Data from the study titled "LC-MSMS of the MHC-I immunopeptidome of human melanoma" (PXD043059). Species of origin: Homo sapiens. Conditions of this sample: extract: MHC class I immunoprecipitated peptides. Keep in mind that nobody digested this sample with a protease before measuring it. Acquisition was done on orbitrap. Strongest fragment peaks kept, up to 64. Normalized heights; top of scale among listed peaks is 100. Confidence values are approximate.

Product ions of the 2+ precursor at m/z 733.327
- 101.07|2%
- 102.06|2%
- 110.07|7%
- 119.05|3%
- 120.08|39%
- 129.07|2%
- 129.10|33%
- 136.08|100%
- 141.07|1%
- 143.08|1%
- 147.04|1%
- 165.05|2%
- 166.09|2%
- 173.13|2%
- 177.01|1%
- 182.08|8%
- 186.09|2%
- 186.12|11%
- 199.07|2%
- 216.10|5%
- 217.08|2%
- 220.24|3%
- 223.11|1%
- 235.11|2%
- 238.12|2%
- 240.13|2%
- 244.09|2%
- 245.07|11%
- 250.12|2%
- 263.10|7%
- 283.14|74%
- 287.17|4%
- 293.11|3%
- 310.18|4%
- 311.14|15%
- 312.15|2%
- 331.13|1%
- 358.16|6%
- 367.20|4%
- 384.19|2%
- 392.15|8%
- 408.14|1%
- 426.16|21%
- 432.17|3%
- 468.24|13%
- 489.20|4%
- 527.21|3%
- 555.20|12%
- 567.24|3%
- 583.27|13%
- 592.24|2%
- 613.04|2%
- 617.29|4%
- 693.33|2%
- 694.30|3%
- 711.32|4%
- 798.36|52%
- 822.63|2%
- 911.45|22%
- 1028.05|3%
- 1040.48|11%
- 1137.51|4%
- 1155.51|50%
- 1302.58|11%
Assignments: 182.08 (y1); 310.18 (y2); 367.20 (y3); 468.24 (y4); 583.27 (y5); 711.32 (y6); 798.36 (y7); 911.45 (y8); 1040.48 (y9); 1155.51 (y10); 1302.58 (y11); 311.14 (b2); 426.16 (b3); 555.20 (b4); 693.33 (y6-H2O); 694.30 (y6-NH3); 1137.51 (y10-H2O); 283.14 (a2); 527.21 (a4); 186.12 (int GK); 199.07 (int DT-H2O); 216.10 (int SQ); 217.08 (int DT); 235.11 (int FD-CO); 244.09 (int QD); 245.07 (int DE); 263.10 (int FD); 287.17 (int TGK); 331.13 (int SQD); 358.16 (int DEI); 392.15 (int FDE); 432.17 (int SQDT); 101.07 (immonium Q); 102.06 (immonium E); 120.08 (immonium F); 136.08 (immonium Y)
Rank 1: YFDEISQDTGKY
Estimated confidence: 99%
Matched intensity: 85%; Cleavages seen: 11 of 11; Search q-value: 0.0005; Taxon: Homo sapiens; Measured neutral mass: 1464.639 Da